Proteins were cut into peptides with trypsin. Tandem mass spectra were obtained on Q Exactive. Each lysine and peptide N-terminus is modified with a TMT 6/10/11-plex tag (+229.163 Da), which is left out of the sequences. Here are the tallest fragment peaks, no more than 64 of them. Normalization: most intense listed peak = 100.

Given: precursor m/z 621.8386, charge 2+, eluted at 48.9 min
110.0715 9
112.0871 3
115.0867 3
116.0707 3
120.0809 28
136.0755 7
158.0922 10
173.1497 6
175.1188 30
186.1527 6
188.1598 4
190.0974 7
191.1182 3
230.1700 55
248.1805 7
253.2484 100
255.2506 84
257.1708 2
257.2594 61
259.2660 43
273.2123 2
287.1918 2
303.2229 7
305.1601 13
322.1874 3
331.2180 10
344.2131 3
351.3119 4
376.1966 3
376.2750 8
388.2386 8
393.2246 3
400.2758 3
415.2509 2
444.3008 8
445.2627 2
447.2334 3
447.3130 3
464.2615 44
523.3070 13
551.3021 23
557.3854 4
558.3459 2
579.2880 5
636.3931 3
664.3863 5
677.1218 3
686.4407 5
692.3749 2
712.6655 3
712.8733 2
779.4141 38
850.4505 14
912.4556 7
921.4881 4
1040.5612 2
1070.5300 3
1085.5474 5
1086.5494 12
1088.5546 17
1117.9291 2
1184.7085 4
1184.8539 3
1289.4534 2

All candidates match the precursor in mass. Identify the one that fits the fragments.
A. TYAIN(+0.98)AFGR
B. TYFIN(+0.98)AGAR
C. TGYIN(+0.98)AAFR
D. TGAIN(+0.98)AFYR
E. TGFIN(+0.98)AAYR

Best fit: C

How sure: 0.99
Peak assignments:
m/z 112.0871: immonium R-NH3
m/z 120.0809: immonium F
m/z 136.0755: immonium Y
m/z 158.0922: y1-NH3
m/z 175.1188: y1
m/z 230.1700: intact tag
m/z 303.2229: a1
m/z 305.1601: y2-NH3
m/z 322.1874: y2
m/z 331.2180: b1
m/z 376.1966: y3-NH3
m/z 388.2386: b2
m/z 393.2246: y3
m/z 447.2334: y4-NH3
m/z 464.2615: y4
m/z 523.3070: a3
m/z 551.3021: b3
m/z 579.2880: y5
m/z 636.3931: a4
m/z 664.3863: b4
m/z 692.3749: y6
m/z 779.4141: b5
m/z 850.4505: b6
m/z 912.4556: y8
m/z 921.4881: b7